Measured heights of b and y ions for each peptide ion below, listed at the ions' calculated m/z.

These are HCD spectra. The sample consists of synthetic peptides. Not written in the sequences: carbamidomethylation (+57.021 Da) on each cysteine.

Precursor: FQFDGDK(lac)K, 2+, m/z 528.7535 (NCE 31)
147.113	22	y(1)
276.134	75	b(2)
317.656	1	y(5)²⁺
347.229	58	y(2)
423.203	5	b(3)
462.256	4	y(3)
519.277	33	y(4)
538.230	1	b(4)
634.304	32	y(5)
710.278	1	b(6)
781.373	100	y(6)
909.431	4	y(7)

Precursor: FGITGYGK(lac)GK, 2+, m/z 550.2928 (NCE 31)
147.113	15	y(1)
204.134	12	y(2)
205.097	30	b(2)
312.671	2	y(5)²⁺
318.181	9	b(3)
341.182	8	y(6)²⁺
391.706	20	y(7)²⁺
404.250	7	y(3)
419.229	6	b(4)
461.272	96	y(4)
476.250	6	b(5)
477.240	3	b(9)²⁺
624.335	17	y(5)
639.314	3	b(6)
681.357	52	y(6)
782.404	100	y(7)
895.488	8	y(8)
952.510	23	y(9)

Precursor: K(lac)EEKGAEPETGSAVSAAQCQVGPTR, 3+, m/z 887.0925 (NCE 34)
175.119	100	y(1)
330.166	14	b(2)
373.219	13	y(3)
430.241	38	y(4)
529.309	13	y(5)
657.368	7	y(6)
715.362	10	b(6)
844.405	26	b(7)
1070.500	14	b(9)

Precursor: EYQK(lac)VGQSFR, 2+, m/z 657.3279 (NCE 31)
175.119	16	y(1)
293.113	5	b(2)
322.187	7	y(2)
409.219	9	y(3)
421.172	8	b(3)
447.246	1	y(7)²⁺
537.278	3	y(4)
592.807	2	y(9)²⁺
594.299	100	y(5)
621.288	5	b(4)
693.368	52	y(6)
893.484	37	y(7)
905.436	1	b(7)
1021.543	12	y(8)
1184.606	1	y(9)

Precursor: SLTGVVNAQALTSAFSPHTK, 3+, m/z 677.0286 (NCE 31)
147.113	35	y(1)
201.123	100	b(2)
248.160	10	y(2)
285.156	6	y(5)²⁺
302.171	24	b(3)
359.193	9	b(4)
385.219	22	y(3)
394.208	3	y(7)²⁺
458.261	17	b(5)
482.272	70	y(4)
488.248	7	y(9)²⁺
557.329	2	b(6)
569.304	35	y(5)
580.309	11	y(11)²⁺
671.372	1	b(7)
716.373	31	y(6)
786.412	18	y(15)²⁺
787.410	22	y(7)
870.468	6	b(9)
874.442	26	y(8)
891.463	2	b(18)²⁺
914.981	18	y(18)²⁺
941.505	7	b(10)
975.489	53	y(9)
1088.573	41	y(10)
1159.611	26	y(11)
1287.669	6	y(12)
1358.706	12	y(13)
1472.749	6	y(14)
1571.818	2	y(15)

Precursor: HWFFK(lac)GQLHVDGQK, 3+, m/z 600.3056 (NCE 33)
147.113	45	y(1)
275.171	6	y(2)
324.146	100	b(2)
332.193	39	y(3)
342.177	18	y(6)²⁺
398.719	6	y(7)²⁺
409.703	13	b(5)²⁺
447.220	30	y(4)
471.214	19	b(3)
546.288	30	y(5)
591.317	17	y(10)²⁺
618.282	12	b(4)
627.314	19	b(9)²⁺
664.852	15	y(11)²⁺
683.347	43	y(6)
734.362	15	b(11)²⁺
738.386	23	y(12)²⁺
762.873	8	b(12)²⁺
796.431	22	y(7)
818.398	16	b(5)
831.425	11	y(13)²⁺
875.420	12	b(6)
924.490	5	y(8)
981.511	45	y(9)
1003.478	17	b(7)
1116.562	23	b(8)
1181.627	22	y(10)
1328.696	14	y(11)

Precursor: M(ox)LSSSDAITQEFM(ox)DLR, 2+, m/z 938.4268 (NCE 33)
175.119	66	y(1)
261.127	100	b(2)
288.203	89	y(2)
348.159	39	b(3)
403.230	9	y(3)
435.191	4	b(4)
550.265	8	y(4)
637.250	9	b(6)
697.334	18	y(5)
708.287	12	b(7)
821.371	6	b(8)
826.376	22	y(6)
954.435	25	y(7)
1055.483	89	y(8)
1168.567	29	y(9)
1239.604	21	y(10)
1354.631	16	y(11)
1441.663	16	y(12)
1528.695	25	y(13)
1615.727	20	y(14)

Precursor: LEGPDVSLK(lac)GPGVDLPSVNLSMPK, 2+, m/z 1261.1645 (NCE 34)
147.113	22	y(1)
243.134	15	b(2)
244.166	63	y(2)
300.155	13	b(3)
689.365	45	y(6)
788.433	12	y(7)
875.466	20	y(8)
972.518	100	y(9)
1085.602	38	y(10)
1200.629	18	y(11)
1453.772	47	y(14)
1510.793	75	y(15)
1710.909	15	y(16)